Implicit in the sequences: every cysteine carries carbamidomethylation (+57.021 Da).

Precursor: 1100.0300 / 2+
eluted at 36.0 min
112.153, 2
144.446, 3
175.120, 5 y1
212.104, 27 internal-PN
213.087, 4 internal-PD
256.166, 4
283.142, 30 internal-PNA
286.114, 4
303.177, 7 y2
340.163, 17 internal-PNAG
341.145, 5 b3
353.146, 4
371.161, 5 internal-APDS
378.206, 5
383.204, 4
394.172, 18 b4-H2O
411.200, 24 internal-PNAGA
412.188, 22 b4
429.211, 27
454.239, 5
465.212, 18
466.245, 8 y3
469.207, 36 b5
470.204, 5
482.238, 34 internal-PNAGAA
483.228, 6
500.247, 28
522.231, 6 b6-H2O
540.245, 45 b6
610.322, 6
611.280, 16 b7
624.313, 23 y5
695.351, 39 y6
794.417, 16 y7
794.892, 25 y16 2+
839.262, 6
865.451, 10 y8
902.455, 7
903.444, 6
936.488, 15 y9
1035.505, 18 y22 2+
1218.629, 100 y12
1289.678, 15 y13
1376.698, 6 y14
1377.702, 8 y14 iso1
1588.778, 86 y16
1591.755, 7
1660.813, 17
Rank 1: (+42.01)-SPNAGAAPDSAPGQAAVASAYQR
Match confidence: 99%
Not ruled out: n/a
Modified residues: acetylation on the N-terminus
Chemical formula: C92H143N29O34
Theoretical neutral mass: 2198.0352 Da
Precursor mass error: +4.6 ppm
Intensity explained: 80%
Residues whose order the peaks leave open: P2-N3, P8-D9, P12-Q14, S19-A20

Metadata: The sample was obtained from Homo sapiens. The digesting enzyme was trypsin. The data were collected using HCD fragmentation.